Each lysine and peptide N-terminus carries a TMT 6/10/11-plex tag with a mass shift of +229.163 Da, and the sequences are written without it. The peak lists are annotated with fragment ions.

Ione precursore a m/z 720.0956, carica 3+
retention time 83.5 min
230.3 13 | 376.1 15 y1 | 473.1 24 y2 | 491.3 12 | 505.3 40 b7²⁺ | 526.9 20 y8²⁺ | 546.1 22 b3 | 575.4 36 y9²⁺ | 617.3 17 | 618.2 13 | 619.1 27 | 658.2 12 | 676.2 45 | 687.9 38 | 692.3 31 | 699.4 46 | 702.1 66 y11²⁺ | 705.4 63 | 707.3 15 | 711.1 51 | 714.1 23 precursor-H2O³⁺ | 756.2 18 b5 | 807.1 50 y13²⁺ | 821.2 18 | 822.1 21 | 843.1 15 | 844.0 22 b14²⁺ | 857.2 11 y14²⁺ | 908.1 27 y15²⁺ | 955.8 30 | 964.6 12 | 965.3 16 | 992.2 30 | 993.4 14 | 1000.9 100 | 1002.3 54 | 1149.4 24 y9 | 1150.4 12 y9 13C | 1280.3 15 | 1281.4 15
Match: NTTPLPRPPPGLTNPK (confidence 99%)
Mods: only the fixed ones
Elemental formula: C92[13C]8H166N24[15N]2O26
Calculated mass: 2157.2676 Da
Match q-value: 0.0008
Protein's organism: Homo sapiens
Order taken from the database: P4-L5, P6-R7, P9-N14

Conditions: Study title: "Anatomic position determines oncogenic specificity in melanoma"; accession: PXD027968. The sample comes from Homo sapiens. The protein sample was treated with trypsin for digestion. Tandem mass spectra were obtained on Orbitrap Fusion Lumos by means of CID fragmentation. Low-resolution MS/MS; allow 0.5 m/z on fragment masses.